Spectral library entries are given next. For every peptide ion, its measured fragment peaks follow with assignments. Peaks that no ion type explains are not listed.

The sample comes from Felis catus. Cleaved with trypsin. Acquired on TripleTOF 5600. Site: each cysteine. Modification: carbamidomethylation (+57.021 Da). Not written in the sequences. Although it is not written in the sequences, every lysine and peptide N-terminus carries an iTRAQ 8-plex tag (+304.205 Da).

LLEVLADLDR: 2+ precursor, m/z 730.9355
175.117 9999 = y1
273.122 1895 = y2-NH3
300.154 1811 = int LAD
390.304 2084 = a1
403.226 7133 = y3
418.298 8602 = b1
531.378 2838 = b2
660.432 1895 = b3
702.389 2084 = y6
759.495 2273 = b4
801.433 2273 = y7
872.593 1705 = b5
930.507 4357 = y8
943.630 1566 = b6
1043.584 5909 = y9
1058.637 3033 = b7
Confidence: 99%